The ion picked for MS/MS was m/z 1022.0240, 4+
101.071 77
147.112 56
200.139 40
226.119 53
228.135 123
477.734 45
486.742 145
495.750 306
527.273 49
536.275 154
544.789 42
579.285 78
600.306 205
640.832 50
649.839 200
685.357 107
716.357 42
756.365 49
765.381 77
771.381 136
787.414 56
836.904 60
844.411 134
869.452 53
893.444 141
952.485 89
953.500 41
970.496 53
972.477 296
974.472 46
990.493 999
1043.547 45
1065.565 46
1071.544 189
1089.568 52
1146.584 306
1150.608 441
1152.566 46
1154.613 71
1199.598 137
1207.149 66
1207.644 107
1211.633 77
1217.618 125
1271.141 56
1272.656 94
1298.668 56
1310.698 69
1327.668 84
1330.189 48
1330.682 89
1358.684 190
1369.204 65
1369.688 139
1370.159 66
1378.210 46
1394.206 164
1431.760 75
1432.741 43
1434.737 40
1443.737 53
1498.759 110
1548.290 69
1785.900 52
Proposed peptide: EIRESTGAQVQVAGDMLPNSTERAITIAGVPQSVTECVK (prob. 0.98)
Calculated mass: 4084.0569 Da
Explained intensity: 89%
Bonds covered: 22 of 38
Protein's organism: Mus musculus
Neutral mass: 4084.067 Da
Fragment matches:
101.07 → Q immonium
147.11 → y1
200.14 → internal QV-CO
226.12 → internal PQ
228.14 → internal QV
477.73 → b9-H2O 2+
486.74 → b9 2+
495.75 → y9 2+
527.27 → b10-H2O 2+
536.28 → b10 2+
579.29 → y5
600.31 → b11 2+
640.83 → b12-H2O 2+
649.84 → b12 2+
685.36 → b13 2+
716.36 → b6
756.37 → b7-NH3
765.38 → y7
771.38 → b15 2+
836.90 → b16 2+
844.41 → b8
893.44 → y8
972.48 → b9
990.49 → y9
1043.55 → a10
1071.54 → b10
1089.57 → y10
1146.58 → y11
1150.61 → y22 2+
1199.60 → b11
1207.15 → y23 2+
1207.64 → y23 2+ iso1
1217.62 → y12
1271.14 → b24 2+
1272.66 → y24 2+
1298.67 → b12
1327.67 → b25 2+
1330.19 → y25 2+
1330.68 → y25 2+ iso1
1358.68 → y26 2+
1369.20 → b26-H2O 2+
1369.69 → b13
1378.21 → b26 2+
1394.21 → y27 2+
1431.76 → y14
1434.74 → b27 2+
1443.74 → y28 2+
1498.76 → b29 2+
1548.29 → b30 2+
1785.90 → b17

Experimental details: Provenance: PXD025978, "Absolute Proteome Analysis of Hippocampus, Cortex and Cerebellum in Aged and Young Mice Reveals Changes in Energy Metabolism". Sample origin: Mus musculus. Recorded for this sample: strain: C57BL/10J; extract: SDS lysate, MED FASP LysC and trypsin digest. Protease for the digest: trypsin. Data were collected with HCD fragmentation on Q Exactive HF.